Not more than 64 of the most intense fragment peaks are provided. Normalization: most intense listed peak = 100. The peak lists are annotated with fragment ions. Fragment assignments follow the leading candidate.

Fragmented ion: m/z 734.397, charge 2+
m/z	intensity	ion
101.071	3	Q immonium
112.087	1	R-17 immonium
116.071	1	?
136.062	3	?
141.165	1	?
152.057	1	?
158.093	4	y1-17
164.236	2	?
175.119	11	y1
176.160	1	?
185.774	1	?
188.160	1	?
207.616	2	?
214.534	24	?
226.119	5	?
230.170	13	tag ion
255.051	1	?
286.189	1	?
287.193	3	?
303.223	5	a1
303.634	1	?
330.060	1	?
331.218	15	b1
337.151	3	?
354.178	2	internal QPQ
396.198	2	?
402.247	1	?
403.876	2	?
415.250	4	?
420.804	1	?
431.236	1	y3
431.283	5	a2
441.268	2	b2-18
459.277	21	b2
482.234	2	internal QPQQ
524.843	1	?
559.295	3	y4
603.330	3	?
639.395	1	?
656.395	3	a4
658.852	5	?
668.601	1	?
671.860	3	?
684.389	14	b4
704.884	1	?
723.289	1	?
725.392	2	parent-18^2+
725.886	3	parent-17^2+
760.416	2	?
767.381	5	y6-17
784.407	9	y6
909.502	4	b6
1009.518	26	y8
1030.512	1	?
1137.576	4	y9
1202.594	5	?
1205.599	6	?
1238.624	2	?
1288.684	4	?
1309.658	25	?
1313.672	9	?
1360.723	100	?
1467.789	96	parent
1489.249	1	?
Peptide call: [+229.1629]-TQPQPQQQQR
Estimated confidence: 0.99
Elemental formula: C58[13C]4H103N20[15N]O20 | Matched intensity: 52% | Cleavages seen: 6 of 9 | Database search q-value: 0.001 | Source protein: Cytoplasmic polyadenylation element-binding protein 3 (CPEB3, Q8NE35) | Protein's organism: Homo sapiens | Stretches of unproven order: P3-Q4, P5-Q6

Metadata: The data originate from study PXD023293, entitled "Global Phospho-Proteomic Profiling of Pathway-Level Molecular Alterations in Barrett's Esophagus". Species sampled: Homo sapiens. Experimental condition: material: esophageal biopsy; multiplexed: Barrett's esophagus, paired adjacent normal and non-Barrett's control biopsies. Digested with trypsin. Spectra from Q Exactive HF-X. Note that fragments of known charge are reported as if singly charged.